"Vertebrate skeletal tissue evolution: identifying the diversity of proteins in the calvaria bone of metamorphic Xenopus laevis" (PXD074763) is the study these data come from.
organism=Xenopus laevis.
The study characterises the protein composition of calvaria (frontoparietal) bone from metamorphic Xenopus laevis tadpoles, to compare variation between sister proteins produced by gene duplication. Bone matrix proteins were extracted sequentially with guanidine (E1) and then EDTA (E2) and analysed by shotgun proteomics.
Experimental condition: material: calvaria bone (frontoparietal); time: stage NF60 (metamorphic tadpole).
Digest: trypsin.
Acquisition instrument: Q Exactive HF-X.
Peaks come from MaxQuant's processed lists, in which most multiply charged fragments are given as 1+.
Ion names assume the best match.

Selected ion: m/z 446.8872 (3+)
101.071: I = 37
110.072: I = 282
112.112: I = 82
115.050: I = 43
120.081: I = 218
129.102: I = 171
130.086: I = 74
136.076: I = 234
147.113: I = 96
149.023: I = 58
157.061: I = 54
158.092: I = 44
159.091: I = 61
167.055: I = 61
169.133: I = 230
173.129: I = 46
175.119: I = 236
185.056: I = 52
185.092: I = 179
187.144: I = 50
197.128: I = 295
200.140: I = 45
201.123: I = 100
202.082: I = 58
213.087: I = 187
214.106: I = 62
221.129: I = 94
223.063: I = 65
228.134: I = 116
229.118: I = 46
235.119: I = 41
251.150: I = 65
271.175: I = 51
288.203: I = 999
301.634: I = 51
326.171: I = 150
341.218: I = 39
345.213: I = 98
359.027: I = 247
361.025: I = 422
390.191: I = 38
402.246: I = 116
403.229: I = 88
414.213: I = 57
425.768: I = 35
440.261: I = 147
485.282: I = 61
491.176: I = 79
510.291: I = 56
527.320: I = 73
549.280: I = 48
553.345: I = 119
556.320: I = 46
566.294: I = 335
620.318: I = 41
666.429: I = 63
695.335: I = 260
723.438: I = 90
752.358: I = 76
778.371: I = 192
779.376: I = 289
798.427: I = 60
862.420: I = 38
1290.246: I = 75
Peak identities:
* 175.119 = y(1) +R
* 288.203 = y(2) +L
* 402.246 = y(3) +N
* 549.280 = y(4) +M[Oxidation]
* 620.318 = y(5) +A
* 862.420 = y(8) +GAN
* 229.118 = b(2) +LD
* 158.092 = y(1)-NH3
* 271.175 = y(2)-NH3
* 485.282 = y(4)-CH4SO
* 556.320 = y(5)-CH4SO
* 798.427 = y(8)-CH4SO
* 201.123 = a(2)
* 120.081 = immonium F
Leading candidate: LDTFGANAM[Oxidation]NLR
Conf.: 0.99
Precursor error: -0.0 ppm; Cleavages seen: 7 of 11; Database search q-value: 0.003; Precursor neutral mass: 1337.640 Da